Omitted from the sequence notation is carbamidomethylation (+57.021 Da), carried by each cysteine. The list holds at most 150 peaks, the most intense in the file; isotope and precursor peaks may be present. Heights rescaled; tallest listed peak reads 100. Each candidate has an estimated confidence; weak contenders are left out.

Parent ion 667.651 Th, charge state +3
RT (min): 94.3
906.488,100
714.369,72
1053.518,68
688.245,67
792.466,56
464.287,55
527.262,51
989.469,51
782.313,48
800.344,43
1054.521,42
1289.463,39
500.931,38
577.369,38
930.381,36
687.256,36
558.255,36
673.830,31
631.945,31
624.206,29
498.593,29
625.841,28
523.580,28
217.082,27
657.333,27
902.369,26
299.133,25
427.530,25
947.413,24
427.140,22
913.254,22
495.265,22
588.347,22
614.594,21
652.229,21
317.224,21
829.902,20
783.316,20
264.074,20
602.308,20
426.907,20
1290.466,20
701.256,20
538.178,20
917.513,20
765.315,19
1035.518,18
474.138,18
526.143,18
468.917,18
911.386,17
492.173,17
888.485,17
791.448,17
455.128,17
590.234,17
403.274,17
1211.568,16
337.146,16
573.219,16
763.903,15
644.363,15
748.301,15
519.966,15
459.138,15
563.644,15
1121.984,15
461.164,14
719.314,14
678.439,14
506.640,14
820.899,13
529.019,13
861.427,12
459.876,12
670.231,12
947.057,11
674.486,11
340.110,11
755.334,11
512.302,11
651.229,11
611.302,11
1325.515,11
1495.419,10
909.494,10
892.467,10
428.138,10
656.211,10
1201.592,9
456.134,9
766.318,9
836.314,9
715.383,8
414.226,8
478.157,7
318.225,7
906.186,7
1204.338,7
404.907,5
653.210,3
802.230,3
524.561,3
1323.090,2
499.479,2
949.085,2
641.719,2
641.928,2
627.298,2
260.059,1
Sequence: EDNDVNLFM[+15.9949]DDVIFGLK via the M+1 peak, 80%; alternatively EDNDVDLFM[+15.9949]DDVIFGLK, 10%
Different peptides fit this precursor.
Precursor neutral mass: 1999.931 Da (M+1 peak)
Fragment assignments for the leading candidate: 906.488 (y8), 714.369 (y12++), 1053.518 (y9), 464.287 (y4), 527.262 (y9++), 800.344 (b7), 1054.521 (y9 isotope), 577.369 (y5), 930.381 (b8-NH3), 687.256 (b6), 217.082 (a2), 657.333 (y11++), 947.413 (b8), 495.265 (y9-CH4SO++), 317.224 (y3), 1035.518 (y9-H2O), 474.138 (b4), 888.485 (y8-H2O), 573.219 (b5), 763.903 (y13++), 670.231 (b6-NH3), 318.225 (y3 isotope)

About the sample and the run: Proteins were subjected to digestion with trypsin. Data acquired on timsTOF Pro.